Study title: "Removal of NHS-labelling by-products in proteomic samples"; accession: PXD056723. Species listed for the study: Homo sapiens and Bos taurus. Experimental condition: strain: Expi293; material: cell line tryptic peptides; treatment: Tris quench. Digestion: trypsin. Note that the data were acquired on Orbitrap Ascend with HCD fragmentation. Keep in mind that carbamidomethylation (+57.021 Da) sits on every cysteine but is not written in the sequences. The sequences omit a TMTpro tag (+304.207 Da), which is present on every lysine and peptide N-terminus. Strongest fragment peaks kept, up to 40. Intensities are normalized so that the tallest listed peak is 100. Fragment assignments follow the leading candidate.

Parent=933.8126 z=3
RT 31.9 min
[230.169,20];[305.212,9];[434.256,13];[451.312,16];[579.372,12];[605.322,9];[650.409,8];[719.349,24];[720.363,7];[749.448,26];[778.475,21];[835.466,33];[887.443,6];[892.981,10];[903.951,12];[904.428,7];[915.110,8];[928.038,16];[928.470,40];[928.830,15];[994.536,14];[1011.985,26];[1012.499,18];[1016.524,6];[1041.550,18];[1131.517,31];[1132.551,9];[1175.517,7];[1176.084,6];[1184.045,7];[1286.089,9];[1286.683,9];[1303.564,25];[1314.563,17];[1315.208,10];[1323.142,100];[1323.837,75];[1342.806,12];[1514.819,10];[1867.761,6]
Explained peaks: 305.21 tag ion, 434.26 b1, 451.31 y1, 579.37 y2, 605.32 b3, 650.41 y3, 719.35 b4, 749.45 y8++, 778.48 y4, 835.47 y10++, 887.44 b6, 994.54 y6
Best hit: EGNNPAENGDAKTDQAQK, 90%
PTMs: only the fixed ones; Elemental formula: C98[13C]21H194N28[15N]6O42; Intensity explained: 26%; Cleavages seen: 11 of 17; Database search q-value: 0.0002; From protein: Non-histone chromosomal protein HMG-17 (HMGN2, P05204); Residues: 65-82; Taxon: Homo sapiens; Precursor neutral mass: 2798.416 Da